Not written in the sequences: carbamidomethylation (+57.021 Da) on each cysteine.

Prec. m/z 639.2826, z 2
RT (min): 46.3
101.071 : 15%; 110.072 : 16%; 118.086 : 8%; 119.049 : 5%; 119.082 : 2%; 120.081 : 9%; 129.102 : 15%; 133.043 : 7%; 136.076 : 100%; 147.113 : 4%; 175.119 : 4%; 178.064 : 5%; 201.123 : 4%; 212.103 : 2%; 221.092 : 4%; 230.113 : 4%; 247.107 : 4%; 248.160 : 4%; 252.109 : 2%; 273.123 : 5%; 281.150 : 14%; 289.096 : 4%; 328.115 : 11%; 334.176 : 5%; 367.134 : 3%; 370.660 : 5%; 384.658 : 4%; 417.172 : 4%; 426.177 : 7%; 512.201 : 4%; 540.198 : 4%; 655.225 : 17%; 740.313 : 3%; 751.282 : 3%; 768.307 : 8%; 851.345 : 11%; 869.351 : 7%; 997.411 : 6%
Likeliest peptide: CQNHDLTQYV
Estimated probability: 99%
Modifications: only the fixed ones | Molecular formula: C53H80N16O19S | Monoisotopic mass: 1276.5506 Da | Mass error: +0.0 ppm | Intensity explained: 77% | Cleavages seen: 7 of 9 | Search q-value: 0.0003 | Protein match: lysozyme (LYZ, F7CU94) | Protein's organism: Equus caballus | Observed mass: 1276.551 Da | Termini: one end was not made by the enzyme
Fragment matches:
ion	m/z
y1	118.086
y2	281.150
b2	289.096
b4	540.198
b5	655.225
b5^2+	328.115
b6	768.307
b6^2+	384.658
b7	869.351
b8	997.411
b6-17	751.282
b7-18	851.345
b7-18^2+	426.177
a1	133.043
a4	512.201
a6	740.313
internal-TQ-18	212.103
internal-TQ	230.113
internal-NH	252.109
internal-NHD	367.134
immonium Q	101.071
immonium H	110.072
immonium Y	136.076

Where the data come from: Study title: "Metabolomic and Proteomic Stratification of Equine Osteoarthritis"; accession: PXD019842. This sample is of Equus caballus origin. Conditions of this sample: material: synovial fluid; extract: ProteoMiner depleted. Peptides were generated by digestion with trypsin. The experiment used Q Exactive as its mass spectrometer.